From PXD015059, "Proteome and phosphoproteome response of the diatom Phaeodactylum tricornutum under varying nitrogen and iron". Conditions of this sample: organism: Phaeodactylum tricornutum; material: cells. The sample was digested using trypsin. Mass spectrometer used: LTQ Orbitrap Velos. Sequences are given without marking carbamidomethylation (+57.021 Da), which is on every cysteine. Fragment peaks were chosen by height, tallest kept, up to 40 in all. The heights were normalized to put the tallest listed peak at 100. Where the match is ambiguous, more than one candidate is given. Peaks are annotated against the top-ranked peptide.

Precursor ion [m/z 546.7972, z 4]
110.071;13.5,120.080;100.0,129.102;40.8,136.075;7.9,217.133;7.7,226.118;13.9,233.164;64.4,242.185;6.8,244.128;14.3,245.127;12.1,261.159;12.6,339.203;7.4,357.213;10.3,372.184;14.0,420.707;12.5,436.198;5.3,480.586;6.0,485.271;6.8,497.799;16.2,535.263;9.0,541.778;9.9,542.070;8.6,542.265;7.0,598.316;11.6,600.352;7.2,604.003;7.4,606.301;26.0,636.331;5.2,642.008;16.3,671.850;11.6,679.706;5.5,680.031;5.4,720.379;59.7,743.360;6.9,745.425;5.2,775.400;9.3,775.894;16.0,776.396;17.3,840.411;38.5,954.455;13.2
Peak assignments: 436.198 y3 +CTR | 535.263 y4 +V | 606.301 y5 +A | 743.360 y6 +H | 372.184 y6++ | 840.411 y7 +P | 420.707 y7++ | 954.455 y8 +N | 541.778 y9++ +K | 598.316 y10++ +L | 671.850 y11++ +F | 720.379 y12++ +P | 480.586 y12+++ | 642.008 y16+++ | 679.706 y17+++ +I | 261.159 b2 +FI | 745.425 b6 | 775.400 y13-H2O++ | 775.894 y13-NH3++ | 244.128 b4-NH3++ | 233.164 a2 | 217.133 internal PF-CO | 226.118 internal QP | 242.185 internal KL | 245.127 internal PF | 339.203 internal LQP | 357.213 internal IDK | 485.271 internal DKLQ | 600.352 internal PFLKN | 110.071 H immonium | 120.080 F immonium | 776.396 y13-NH3++ M+1
Putative peptide: FIDKLQPFLKNPHAVCTR (confident)
Mass error: -3.5 ppm
Measured neutral mass: 2183.160 Da